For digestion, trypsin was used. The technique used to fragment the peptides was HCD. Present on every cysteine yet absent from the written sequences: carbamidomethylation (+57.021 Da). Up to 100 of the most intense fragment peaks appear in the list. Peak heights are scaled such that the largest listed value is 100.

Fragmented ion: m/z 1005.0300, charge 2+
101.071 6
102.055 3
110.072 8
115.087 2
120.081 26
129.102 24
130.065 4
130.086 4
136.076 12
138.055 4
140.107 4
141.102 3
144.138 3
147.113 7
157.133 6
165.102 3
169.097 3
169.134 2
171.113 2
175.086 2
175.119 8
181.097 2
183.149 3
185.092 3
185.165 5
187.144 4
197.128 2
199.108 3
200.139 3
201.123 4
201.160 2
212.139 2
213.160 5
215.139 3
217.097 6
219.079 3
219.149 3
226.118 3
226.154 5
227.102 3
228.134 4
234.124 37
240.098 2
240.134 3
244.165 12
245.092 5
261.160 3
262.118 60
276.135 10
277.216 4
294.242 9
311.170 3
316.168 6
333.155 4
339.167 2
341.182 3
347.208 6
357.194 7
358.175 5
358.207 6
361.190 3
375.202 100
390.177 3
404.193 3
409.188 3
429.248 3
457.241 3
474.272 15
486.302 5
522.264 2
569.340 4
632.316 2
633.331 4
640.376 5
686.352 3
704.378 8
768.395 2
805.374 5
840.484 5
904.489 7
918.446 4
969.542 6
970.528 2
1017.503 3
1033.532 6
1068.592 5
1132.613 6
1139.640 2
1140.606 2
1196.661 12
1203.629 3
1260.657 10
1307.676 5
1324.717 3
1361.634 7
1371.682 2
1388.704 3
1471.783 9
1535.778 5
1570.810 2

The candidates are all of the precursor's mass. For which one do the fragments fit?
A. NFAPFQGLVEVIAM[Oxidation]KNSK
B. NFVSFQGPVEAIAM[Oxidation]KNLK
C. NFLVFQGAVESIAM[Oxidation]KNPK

Answer: C (NFLVFQGAVESIAM[Oxidation]KNPK). The b and y ion matches total 3 for A, 3 for B and 17 for C.

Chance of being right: 0.99
Fragment assignments: y1+ (147.113), y2+ (244.165), y3+ (358.207), y4+ (486.302), y5+ (633.331), y6+ (704.378), y8+ (904.489), y9+ (1033.532), y10+ (1132.613), y11+ (1203.629), y12+ (1260.657), y13+ (1388.704), y14+ (1535.778), y14++ (768.395), b2+ (262.118), b3+ (375.202), b4+ (474.272), y1-H2O+ (129.102), y1-NH3+ (130.086), y2-H2O+ (226.154), y3-NH3+ (341.182), y5-CH4SO+ (569.340), y6-CH4SO+ (640.376), y11-CH4SO+ (1139.640), y12-CH4SO+ (1196.661), y13-CH4SO+ (1324.717), y13-NH3+ (1371.682), y13-NH3++ (686.352), y14-CH4SO+ (1471.783), b2-NH3+ (245.092), b3-H2O+ (357.194), b3-NH3+ (358.175), b4-NH3+ (457.241), a2+ (234.124), a3+ (347.208), internal AV (171.113), internal LV-CO (185.165), internal SI (201.123), internal LV (213.160), internal AM[Oxidation] (219.079), internal GAV (228.134), internal FL (261.160), internal FQ (276.135), internal FQG (333.155), internal M[Oxidation]KN (390.177), internal FQGA (404.193), imm Q (101.071), imm E (102.055), imm F (120.081)